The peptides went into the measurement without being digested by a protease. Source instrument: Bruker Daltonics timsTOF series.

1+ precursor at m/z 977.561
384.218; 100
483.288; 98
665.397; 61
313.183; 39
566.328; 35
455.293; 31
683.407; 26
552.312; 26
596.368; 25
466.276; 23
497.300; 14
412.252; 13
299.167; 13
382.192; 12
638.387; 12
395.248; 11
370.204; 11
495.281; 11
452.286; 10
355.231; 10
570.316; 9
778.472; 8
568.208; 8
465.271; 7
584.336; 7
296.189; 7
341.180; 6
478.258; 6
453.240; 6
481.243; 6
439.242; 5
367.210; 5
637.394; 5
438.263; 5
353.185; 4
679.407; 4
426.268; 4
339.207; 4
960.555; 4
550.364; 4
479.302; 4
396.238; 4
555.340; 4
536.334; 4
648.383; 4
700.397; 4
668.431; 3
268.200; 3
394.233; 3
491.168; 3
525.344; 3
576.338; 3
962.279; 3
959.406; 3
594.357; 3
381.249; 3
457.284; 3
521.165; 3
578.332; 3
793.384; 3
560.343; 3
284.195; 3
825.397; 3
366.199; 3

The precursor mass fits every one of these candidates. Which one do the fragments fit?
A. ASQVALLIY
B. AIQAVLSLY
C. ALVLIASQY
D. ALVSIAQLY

Answer: B

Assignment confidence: 99%
Fragment annotation: [(284.20, "internal AVL"), (299.17, "internal QAV"), (313.18, "b3"), (366.20, "b4-H2O"), (367.21, "b4-NH3"), (382.19, "y3"), (384.22, "b4"), (412.25, "internal IQAV"), (455.29, "a5"), (465.27, "b5-H2O"), (466.28, "b5-NH3"), (483.29, "b5"), (495.28, "y4"), (576.34, "y5-H2O"), (594.36, "y5"), (596.37, "b6"), (665.40, "y6"), (683.41, "b7"), (778.47, "b8-H2O"), (960.56, "prec-NH3")]